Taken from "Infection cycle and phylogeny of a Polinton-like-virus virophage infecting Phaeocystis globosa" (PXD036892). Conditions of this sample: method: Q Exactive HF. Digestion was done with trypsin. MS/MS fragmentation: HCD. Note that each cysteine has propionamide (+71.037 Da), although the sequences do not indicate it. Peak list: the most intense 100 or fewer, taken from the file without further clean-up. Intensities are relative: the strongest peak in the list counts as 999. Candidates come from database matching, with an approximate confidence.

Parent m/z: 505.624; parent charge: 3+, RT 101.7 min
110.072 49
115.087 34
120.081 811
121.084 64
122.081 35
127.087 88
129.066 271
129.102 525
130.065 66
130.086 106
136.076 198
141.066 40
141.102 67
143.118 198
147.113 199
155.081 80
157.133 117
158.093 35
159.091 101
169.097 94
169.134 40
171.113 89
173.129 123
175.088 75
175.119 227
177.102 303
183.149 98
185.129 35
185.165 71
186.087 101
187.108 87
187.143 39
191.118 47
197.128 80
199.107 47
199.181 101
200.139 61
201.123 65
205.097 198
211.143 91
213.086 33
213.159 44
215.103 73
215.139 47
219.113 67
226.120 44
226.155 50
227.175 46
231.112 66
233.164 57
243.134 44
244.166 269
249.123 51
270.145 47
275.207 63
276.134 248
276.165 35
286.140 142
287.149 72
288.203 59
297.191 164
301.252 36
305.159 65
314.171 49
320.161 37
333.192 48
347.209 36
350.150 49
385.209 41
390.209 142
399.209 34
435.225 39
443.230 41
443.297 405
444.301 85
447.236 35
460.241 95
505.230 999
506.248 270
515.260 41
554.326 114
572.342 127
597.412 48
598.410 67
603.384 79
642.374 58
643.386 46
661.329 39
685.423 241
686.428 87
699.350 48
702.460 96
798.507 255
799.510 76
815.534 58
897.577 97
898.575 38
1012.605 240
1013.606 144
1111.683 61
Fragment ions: y1 +K at 147.113, y2 +K at 275.207, y4 +PA at 443.297, y5 +E at 572.342, y6 +L at 685.423, y7 +L at 798.507, y8 +V at 897.577, y9 +D at 1012.605, b2 +GA at 129.066, b3 +G at 186.087, y1-H2O at 129.102, y1-NH3 at 130.086, y5-H2O at 554.326, b8-H2O at 699.350, a3 at 158.093, internal AGF at 276.134, internal AVD at 286.140, internal PAK at 297.191, internal VDV at 314.171, internal AVDV at 385.209, Imm-F at 120.081, Imm-F M+1 at 121.084, y4 M+1 at 444.301, y6 M+1 at 686.428, y7 M+1 at 799.510, y8 M+1 at 898.575, y9 M+1 at 1013.606
ID: GAGFAVDVLLEPAKK
ID confidence: very strong
PTMs: none | Bonds covered: 10 of 14 | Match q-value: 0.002 | Source protein: histidine--tRNA ligase (PANT1444_LOCUS19471, A0A7S0I1U2) | Location: 79-93 | Observed mass: 1513.850 Da